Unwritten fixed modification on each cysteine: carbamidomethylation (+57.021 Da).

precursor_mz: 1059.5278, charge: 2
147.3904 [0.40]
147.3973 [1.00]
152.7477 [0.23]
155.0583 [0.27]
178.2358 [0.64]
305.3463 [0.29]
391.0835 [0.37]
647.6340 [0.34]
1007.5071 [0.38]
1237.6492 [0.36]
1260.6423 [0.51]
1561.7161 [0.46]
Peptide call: SVISGLDEGPGVAEMMDLLGK, 60%
Neutral mass: 2117.041 Da
Ion assignments:
y9 1007.5071
y12 1260.6423
y15 1561.7161

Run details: The study covers Spodoptera frugiperda and Trichoplusia ni. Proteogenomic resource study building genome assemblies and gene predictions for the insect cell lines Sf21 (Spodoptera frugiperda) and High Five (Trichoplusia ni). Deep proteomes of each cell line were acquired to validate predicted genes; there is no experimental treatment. Conditions of this sample: strain: High Five; material: cells; extract: tryptic peptides, high pH reversed-phase prefractionated; method: MaxQuant Andromeda peak list, HCD FTMS. Protease used: trypsin. Where isotope peaks gave a fragment's charge, it was converted to its singly charged m/z.